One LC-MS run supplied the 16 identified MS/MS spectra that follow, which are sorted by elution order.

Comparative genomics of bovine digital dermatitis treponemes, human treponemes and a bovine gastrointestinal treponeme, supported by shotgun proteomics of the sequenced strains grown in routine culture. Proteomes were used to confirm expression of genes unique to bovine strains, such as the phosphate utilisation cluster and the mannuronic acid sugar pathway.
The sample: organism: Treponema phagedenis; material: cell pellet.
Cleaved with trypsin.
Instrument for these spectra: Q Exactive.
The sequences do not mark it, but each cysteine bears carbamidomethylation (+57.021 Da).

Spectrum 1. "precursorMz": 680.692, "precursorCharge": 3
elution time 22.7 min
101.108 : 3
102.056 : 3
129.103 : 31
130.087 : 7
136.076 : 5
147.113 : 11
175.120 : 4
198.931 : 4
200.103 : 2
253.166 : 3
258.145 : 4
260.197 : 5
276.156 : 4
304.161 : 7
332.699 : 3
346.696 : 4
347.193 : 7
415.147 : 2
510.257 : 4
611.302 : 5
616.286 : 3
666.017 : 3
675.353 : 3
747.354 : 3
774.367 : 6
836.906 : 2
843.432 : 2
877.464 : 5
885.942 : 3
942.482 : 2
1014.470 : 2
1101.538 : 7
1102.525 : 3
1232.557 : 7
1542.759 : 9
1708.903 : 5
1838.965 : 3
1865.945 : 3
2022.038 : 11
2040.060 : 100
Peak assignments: 175.120 is y1 +R, 304.161 is y2 +E, 1542.759 is y14, 885.942 is y16^2 +VE, 346.696 is b6^2, 877.464 is b8 +AN, 1865.945 is b17, 843.432 is y7-NH3, 253.166 is b2-NH3, 675.353 is b6-NH3, 2040.060 is p, 102.056 is Imm-E
Peptide: IRVEGHANTTTGTLREER (90%)
Mods: none
Calculated monoisotopic mass: 2039.0508 Da
Share of listed intensity explained: 48%
Likely also present: KMAQQYTYAEK [z=2] - 147.113 is y1, 276.156 is y2, 347.193 is y3, 510.257 is y4, 611.302 is y5, 774.367 is y6, 1014.470 is b8, 1232.557 is y10

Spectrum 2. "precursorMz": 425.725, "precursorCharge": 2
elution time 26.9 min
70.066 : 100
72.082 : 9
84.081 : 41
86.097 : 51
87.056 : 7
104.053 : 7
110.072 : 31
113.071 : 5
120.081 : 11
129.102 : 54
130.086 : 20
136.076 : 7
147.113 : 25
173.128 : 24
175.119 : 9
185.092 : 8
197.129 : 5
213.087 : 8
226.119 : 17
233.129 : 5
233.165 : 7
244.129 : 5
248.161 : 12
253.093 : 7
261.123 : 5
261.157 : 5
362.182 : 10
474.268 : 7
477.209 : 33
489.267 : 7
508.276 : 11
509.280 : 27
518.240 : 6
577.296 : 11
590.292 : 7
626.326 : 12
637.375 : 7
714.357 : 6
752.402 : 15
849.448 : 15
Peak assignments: 147.113 is y1 +K, 261.157 is y2 +N, 489.267 is y4 +DL, 626.326 is y5 +H, 362.182 is b3 +[Gln->pyro-Glu]-QIH, 477.209 is b4 +D, 590.292 is b5 +L, 129.102 is y1-H2O, 130.086 is y1-NH3, 244.129 is y2-NH3, 197.129 is a2, 84.081 is Imm-K-NH3, 86.097 is Imm-L/I, 87.056 is Imm-N, 110.072 is Imm-H
Peptide: [Gln->pyro-Glu]-QIHDLNK (99%)
Mods: cyclisation to pyroglutamate on the N-terminus
Calculated monoisotopic mass: 849.4345 Da
Share of listed intensity explained: 47%
Source protein: Formimidoylglutamase (hutG, A0AAE6M9M9)

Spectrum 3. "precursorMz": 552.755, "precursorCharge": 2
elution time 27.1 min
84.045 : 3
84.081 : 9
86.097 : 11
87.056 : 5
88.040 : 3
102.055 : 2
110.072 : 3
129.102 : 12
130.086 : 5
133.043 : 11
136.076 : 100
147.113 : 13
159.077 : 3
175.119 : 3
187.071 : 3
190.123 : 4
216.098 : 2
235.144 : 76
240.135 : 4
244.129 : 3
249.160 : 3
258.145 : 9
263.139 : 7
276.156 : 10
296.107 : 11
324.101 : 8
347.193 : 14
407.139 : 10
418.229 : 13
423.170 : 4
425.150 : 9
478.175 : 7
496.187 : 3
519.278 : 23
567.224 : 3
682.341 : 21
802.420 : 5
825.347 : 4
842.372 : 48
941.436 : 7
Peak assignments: 147.113 is y1 +K, 276.156 is y2 +E, 347.193 is y3 +A, 418.229 is y4 +A, 519.278 is y5 +T, 682.341 is y6 +Y, 842.372 is y7 +C, 941.436 is y8 +V, 263.139 is b2 +YV, 423.170 is b3 +C, 129.102 is y1-H2O, 130.086 is y1-NH3, 258.145 is y2-H2O, 825.347 is y7-NH3, 235.144 is a2, 244.129 is TAA internal, 296.107 is CY-CO internal, 324.101 is CY internal, 407.139 is CYT-H2O internal, 425.150 is CYT internal, 496.187 is CYTA internal, 84.045 is Imm-E-H2O, 84.081 is Imm-K-NH3, 102.055 is Imm-E, 133.043 is Imm-C(cam), 136.076 is Imm-Y
Peptide: YVCYTAAEK (99%)
Mods: only the fixed ones
Calculated monoisotopic mass: 1103.4957 Da
Share of listed intensity explained: 88%
Source protein: FemAB family protein (FUT82_01010, A0A0B7GVV3)

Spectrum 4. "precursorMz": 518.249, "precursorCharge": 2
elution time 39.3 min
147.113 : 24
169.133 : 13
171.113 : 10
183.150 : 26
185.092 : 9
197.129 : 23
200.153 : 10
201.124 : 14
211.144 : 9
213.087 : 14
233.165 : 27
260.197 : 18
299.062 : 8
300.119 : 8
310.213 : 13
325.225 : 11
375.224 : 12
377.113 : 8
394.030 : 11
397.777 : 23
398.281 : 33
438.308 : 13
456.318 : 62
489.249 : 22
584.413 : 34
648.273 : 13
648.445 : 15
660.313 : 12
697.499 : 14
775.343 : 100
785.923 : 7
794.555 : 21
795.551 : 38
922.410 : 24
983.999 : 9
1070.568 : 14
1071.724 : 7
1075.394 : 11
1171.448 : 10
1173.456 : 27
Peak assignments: 147.113 is y1 +K, 489.249 is y4 +PMN, 660.313 is y6 +GN, 922.410 is y8 +FD, 775.343 is b7, 233.165 is a2
Peptide: LFDGNPMNK (99%)
Mods: none
Calculated monoisotopic mass: 1034.4855 Da
Share of listed intensity explained: 27%
Source protein: Flagellar filament outer layer protein FlaA (FUT82_03555, A0A0B7GZY4)
Likely also present: TPDSPHNFCTDPIKPVIK [z=4] - 260.197 is y2, 456.318 is y4, 584.413 is y5, 697.499 is y6, 794.555 is y7

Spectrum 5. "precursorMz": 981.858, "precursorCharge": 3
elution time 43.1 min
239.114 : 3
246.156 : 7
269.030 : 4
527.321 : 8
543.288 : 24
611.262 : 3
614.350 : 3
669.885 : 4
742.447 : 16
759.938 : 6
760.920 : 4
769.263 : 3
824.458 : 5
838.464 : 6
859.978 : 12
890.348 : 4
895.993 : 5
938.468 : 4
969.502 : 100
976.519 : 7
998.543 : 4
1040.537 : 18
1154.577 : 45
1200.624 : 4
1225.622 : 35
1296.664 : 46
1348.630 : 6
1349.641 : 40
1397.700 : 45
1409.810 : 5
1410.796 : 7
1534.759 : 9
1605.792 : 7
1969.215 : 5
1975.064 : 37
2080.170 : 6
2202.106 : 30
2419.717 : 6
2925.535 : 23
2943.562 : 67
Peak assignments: 246.156 is y2 +AR, 543.288 is y5 +PAE, 969.502 is y9, 1040.537 is y10 +A, 1154.577 is y11 +N, 1225.622 is y12 +A, 1296.664 is y13 +A, 1397.700 is y14 +T, 1534.759 is y15 +H, 1605.792 is y16 +A, 2202.106 is y22, 527.321 is b5, 614.350 is b6 +S, 742.447 is b7 +K, 669.885 is b13^2, 1409.810 is b14 +A, 824.458 is b16^2 +HT, 859.978 is b17^2 +A, 1975.064 is b20 +ANA, 2943.562 is p, 239.114 is HT internal
Peptide: KIGIDSKPLSVEAAHTAANAPESIPAEAR (90%)
Mods: none
Calculated monoisotopic mass: 2942.5461 Da
Share of listed intensity explained: 78%

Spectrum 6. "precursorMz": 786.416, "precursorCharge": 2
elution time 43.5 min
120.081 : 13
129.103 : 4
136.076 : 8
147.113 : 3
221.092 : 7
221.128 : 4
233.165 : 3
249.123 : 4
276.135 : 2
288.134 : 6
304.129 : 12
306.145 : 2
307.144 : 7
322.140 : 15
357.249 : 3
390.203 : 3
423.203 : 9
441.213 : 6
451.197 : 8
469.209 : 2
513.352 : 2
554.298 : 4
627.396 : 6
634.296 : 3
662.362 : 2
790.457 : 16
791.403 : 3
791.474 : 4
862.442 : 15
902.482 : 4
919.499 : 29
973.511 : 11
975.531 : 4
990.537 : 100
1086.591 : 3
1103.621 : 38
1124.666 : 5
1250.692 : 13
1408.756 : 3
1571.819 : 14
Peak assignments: 147.113 is y1 +K, 357.249 is y3 +PL, 513.352 is y4 +R, 627.396 is y5 +N, 790.457 is y6 +Y, 919.499 is y7 +E, 990.537 is y8 +A, 1103.621 is y9 +I, 1250.692 is y10 +F, 1408.756 is y12 +GT, 221.092 is b2 +YG, 322.140 is b3 +T, 469.209 is b4 +F, 129.103 is y1-H2O, 902.482 is y7-NH3, 973.511 is y8-NH3, 1086.591 is y9-NH3, 304.129 is b3-H2O, 451.197 is b4-H2O, 441.213 is a4, 1571.819 is p, 221.128 is TF-CO internal, 249.123 is TF internal, 288.134 is GTF-H2O internal, 306.145 is GTF internal, 120.081 is Imm-F, 136.076 is Imm-Y
Peptide: YGTFIAEYNRPLK (99%)
Mods: none
Calculated monoisotopic mass: 1570.8144 Da
Share of listed intensity explained: 84%
Source protein: Chaperone protein HtpG (htpG, A0AAE6M825)

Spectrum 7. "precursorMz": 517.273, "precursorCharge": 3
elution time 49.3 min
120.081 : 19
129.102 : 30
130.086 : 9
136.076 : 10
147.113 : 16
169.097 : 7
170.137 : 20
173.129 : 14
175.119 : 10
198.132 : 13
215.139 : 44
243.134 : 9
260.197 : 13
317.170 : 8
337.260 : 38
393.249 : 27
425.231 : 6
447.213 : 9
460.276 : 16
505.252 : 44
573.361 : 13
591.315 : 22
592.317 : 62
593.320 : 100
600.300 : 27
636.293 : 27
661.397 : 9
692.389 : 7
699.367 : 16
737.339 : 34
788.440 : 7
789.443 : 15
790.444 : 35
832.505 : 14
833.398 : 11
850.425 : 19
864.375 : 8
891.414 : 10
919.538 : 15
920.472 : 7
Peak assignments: 147.113 is y1 +K, 260.197 is y2 +I, 460.276 is y4 +AE, 573.361 is y5 +I, 864.375 is b8, 129.102 is y1-H2O, 130.086 is y1-NH3, 120.081 is Imm-F
Peptide: GGDFTKEEIIAEIK (90%)
Mods: none
Calculated monoisotopic mass: 1548.8035 Da
Share of listed intensity explained: 15%
Likely also present: KDEQVVLTMGSWR [z=3] - 175.119 is y1, 505.252 is y4, 600.300 is b5, 636.293 is y5, 699.367 is b6, 737.339 is y6, 850.425 is y7

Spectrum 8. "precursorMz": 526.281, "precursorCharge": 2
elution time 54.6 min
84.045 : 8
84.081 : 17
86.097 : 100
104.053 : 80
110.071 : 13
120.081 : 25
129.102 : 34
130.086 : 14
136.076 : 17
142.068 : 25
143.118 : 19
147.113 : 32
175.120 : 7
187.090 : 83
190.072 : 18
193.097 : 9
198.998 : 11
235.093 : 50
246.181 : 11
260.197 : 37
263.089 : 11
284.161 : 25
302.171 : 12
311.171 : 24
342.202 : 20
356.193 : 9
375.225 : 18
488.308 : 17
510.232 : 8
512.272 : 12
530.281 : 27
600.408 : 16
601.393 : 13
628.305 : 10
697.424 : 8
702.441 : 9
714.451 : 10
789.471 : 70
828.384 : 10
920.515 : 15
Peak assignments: 147.113 is y1 +K, 260.197 is y2 +I, 375.225 is y3 +D, 488.308 is y4 +L, 601.393 is y5 +L, 702.441 is y6 +T, 789.471 is y7 +S, 920.515 is y8 +M, 263.089 is b2 +MM, 129.102 is y1-H2O, 130.086 is y1-NH3, 235.093 is a2, 284.161 is STL-H2O internal, 302.171 is STL internal, 342.202 is LLD internal, 84.081 is Imm-K-NH3, 86.097 is Imm-L/I, 104.053 is Imm-M
Peptide: MMSTLLDIK (99%)
Mods: none
Calculated monoisotopic mass: 1050.5453 Da
Share of listed intensity explained: 60%
Source protein: LacI family transcriptional regulator (FUT82_08970, A0A0B7GY34)

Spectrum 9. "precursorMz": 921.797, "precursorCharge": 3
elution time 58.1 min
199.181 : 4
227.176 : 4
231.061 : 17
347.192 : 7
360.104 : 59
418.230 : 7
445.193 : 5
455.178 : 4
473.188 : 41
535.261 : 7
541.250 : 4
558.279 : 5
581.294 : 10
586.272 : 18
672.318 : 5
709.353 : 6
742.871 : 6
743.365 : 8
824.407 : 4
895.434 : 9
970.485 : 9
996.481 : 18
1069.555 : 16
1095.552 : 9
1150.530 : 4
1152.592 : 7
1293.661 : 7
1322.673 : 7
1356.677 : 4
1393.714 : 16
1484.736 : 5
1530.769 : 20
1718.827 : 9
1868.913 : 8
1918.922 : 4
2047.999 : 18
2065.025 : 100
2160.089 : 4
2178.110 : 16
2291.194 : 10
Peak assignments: 347.192 is y3 +AEK, 418.230 is y4 +A, 581.294 is y5 +Y, 709.353 is y6 +Q, 895.434 is y7 +W, 996.481 is y8 +T, 1095.552 is y9 +V, 1322.673 is y11 +NL, 1393.714 is y12 +A, 1530.769 is y13 +H, 2065.025 is y18, 2178.110 is y19 +I, 2291.194 is y20 +L, 231.061 is b2 +DD, 360.104 is b3 +E, 473.188 is b4 +I, 586.272 is b5 +L, 2047.999 is y18-NH3, 2160.089 is y19-H2O, 455.178 is b4-H2O, 445.193 is a4, 558.279 is a5, 199.181 is IL-CO internal, 227.176 is IL internal, 535.261 is PVSNH internal, 672.318 is PVSNHH internal
Peptide: DDEILIPVSNHHANLVTWQYAAEK (99%)
Mods: none
Calculated monoisotopic mass: 2762.3664 Da
Share of listed intensity explained: 82%

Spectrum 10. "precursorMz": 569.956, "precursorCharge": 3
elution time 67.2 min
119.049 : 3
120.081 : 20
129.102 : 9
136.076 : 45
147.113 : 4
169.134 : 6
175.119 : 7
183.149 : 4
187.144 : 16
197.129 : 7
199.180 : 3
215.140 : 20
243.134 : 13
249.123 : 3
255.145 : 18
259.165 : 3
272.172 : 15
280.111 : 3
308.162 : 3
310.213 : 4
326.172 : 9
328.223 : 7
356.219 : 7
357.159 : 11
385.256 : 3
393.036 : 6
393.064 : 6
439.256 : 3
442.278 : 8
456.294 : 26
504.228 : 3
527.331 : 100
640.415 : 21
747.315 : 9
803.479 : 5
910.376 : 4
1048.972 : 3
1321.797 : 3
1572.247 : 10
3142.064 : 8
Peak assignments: 175.119 is y1 +R, 272.172 is y2 +P, 385.256 is y3 +I, 456.294 is y4 +A, 527.331 is y5 +A, 640.415 is y6 +I, 803.479 is y7 +Y, 255.145 is y2-NH3, 169.134 is PV-CO internal, 197.129 is PV internal, 357.159 is PVC internal, 504.228 is PVCF internal, 747.315 is PVCFEN internal, 120.081 is Imm-F, 136.076 is Imm-Y
Peptide: ASPVCFENYIAAIPR (99%)
Mods: only the fixed ones
Calculated monoisotopic mass: 1706.8450 Da
Share of listed intensity explained: 64%

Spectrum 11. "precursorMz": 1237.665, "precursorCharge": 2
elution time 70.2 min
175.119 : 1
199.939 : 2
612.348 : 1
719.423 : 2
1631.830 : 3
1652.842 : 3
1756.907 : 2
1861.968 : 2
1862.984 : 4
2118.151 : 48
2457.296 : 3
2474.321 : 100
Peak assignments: 175.119 is y1 +R, 719.423 is y6, 1652.842 is y14, 1862.984 is y16 +PI, 2118.151 is y18 +VR, 612.348 is b5, 2474.321 is p
Peptide: IQDVRPIPNAPYYVEGIFNLR (90%)
Mods: none
Calculated monoisotopic mass: 2473.3118 Da
Share of listed intensity explained: 94%
Source protein: Chemotaxis protein CheW (cheW, A0A0B7GQA5)

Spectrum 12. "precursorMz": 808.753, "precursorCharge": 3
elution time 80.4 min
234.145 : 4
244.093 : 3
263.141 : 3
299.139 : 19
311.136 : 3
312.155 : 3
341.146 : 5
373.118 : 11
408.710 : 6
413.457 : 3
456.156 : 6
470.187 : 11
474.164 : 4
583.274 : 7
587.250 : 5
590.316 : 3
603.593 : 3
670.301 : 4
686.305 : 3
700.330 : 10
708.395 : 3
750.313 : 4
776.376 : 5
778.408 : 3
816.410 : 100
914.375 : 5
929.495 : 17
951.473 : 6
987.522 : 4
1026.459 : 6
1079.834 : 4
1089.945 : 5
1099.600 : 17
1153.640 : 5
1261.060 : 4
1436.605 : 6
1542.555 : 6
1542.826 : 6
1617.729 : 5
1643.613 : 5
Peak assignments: 234.145 is y2 +SK, 590.316 is y5 +NEL, 816.410 is y7 +PE, 408.710 is y7^2, 929.495 is y8 +I, 1099.600 is y10 +GL, 1026.459 is b8, 299.139 is a2, 244.093 is EN internal, 341.146 is PEN internal, 373.118 is PCD internal, 470.187 is PENE internal, 474.164 is PCDT internal, 583.274 is PENEL internal, 587.250 is PCDTL internal, 670.301 is PENELS internal, 700.330 is PCDTLL internal
Peptide: YYPCDTLLLSVGLIPENELSK (90%)
Mods: only the fixed ones
Calculated monoisotopic mass: 2423.2294 Da
Share of listed intensity explained: 69%

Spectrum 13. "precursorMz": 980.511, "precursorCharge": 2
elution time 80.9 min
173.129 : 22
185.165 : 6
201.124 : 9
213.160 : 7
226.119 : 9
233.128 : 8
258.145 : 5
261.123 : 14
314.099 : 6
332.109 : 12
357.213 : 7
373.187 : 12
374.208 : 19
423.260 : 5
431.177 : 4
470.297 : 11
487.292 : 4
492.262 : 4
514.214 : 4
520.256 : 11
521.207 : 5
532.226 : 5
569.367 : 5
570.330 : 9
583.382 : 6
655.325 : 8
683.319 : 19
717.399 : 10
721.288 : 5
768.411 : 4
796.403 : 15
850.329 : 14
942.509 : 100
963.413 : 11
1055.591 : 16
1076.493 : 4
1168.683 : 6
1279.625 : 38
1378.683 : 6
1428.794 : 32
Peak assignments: 423.260 is y3 +YIK, 570.330 is y4 +F, 717.399 is y5 +F, 942.509 is y7 +PQ, 1055.591 is y8 +I, 1168.683 is y9 +L, 1428.794 is y11 +PY, 201.124 is b2 +TV, 431.177 is b4 +DD, 532.226 is b5 +T, 514.214 is b5-H2O, 173.129 is a2, 226.119 is PQ internal, 233.128 is PY-CO internal, 261.123 is PY internal, 314.099 is DDT-H2O internal, 332.109 is DDT internal, 373.187 is PQF internal, 374.208 is PYL internal, 487.292 is PYLI internal, 520.256 is PQFF internal, 683.319 is PQFFY internal, 796.403 is PQFFYI internal
Peptide: TVDDTPYLIPQFFYIK (99%)
Mods: none
Calculated monoisotopic mass: 1959.0030 Da
Share of listed intensity explained: 70%
Source protein: Sugar ABC transporter substrate-binding protein (FUT82_05780, A0AAE6M7A2)

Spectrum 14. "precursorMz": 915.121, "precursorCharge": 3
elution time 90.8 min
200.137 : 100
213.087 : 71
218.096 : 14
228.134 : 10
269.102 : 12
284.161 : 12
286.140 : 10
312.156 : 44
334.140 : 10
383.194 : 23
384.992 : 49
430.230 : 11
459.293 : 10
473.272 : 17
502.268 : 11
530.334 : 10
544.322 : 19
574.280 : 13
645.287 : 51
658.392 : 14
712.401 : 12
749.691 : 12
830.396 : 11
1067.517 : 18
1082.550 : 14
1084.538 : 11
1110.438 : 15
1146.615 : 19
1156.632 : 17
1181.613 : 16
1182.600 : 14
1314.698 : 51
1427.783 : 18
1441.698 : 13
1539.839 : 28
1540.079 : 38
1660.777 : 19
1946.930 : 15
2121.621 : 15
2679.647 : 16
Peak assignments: 459.293 is y4, 530.334 is y5 +A, 658.392 is y7 +GA, 1441.698 is y14, 830.396 is y16^2 +MS, 1067.517 is y20^2, 228.134 is b2 +NI, 200.137 is a2, 286.140 is DVA internal, 312.156 is PDV internal, 334.140 is AFD internal, 383.194 is PDVA internal, 645.287 is PDVAFD internal
Peptide: NIPDVAFDIVMSGMEHSEIGAALAQK (90%)
Mods: none
Calculated monoisotopic mass: 2742.3357 Da
Share of listed intensity explained: 37%

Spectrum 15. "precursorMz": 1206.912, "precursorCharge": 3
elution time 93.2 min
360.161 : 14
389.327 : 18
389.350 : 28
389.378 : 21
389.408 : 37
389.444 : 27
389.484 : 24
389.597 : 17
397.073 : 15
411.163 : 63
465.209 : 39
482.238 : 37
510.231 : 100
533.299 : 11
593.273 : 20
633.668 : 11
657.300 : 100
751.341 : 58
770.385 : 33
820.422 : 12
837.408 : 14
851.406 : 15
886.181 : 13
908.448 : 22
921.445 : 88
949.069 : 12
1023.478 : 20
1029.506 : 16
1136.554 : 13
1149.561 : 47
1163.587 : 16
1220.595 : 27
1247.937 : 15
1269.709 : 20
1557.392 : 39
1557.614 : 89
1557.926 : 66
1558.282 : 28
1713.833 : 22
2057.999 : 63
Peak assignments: 593.273 is y5, 751.341 is y7 +SA, 921.445 is y9 +AV, 1149.561 is y11 +DI, 1220.595 is y12 +A, 411.163 is b5, 510.231 is b6 +V, 657.300 is b7 +F, 770.385 is b8 +I, 482.238 is a6
Peptide: [Gln->pyro-Glu]-QGANGVFIFSDCAVIPNPSAEQLADIAVSAAQSCK (90%)
Mods: cyclisation to pyroglutamate on the N-terminus
Calculated monoisotopic mass: 3617.7130 Da
Share of listed intensity explained: 43%
Source protein: Phosphate acetyltransferase (pta, A0A0B7GS72)

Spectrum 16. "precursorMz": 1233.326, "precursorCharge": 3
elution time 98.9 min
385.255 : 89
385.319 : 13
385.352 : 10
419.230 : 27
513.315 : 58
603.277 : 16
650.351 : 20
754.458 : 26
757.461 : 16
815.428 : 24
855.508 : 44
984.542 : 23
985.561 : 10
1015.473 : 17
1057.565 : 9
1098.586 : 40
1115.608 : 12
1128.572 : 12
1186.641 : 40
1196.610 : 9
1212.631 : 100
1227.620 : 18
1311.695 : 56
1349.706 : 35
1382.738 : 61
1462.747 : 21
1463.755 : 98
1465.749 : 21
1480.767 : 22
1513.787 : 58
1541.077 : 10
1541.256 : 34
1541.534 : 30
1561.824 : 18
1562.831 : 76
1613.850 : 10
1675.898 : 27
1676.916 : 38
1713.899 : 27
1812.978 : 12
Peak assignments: 385.255 is y3 +PIR, 513.315 is y4 +Q, 754.458 is y7 +GAI, 855.508 is y8 +T, 984.542 is y9 +E, 1098.586 is y10 +N, 1212.631 is y11 +N, 1311.695 is y12 +V, 1382.738 is y13 +A, 1513.787 is y14 +M, 1713.899 is y16 +TV, 1812.978 is y17 +V, 419.230 is b4, 815.428 is b8
Peptide: GFITPEAVLQTIDANTTLVTVMAVNNETGAIQPIR (90%)
Mods: none
Calculated monoisotopic mass: 3696.9397 Da
Share of listed intensity explained: 50%
Source protein: Aminotransferase, class V (FUT82_01050, A0A0B7GYU1)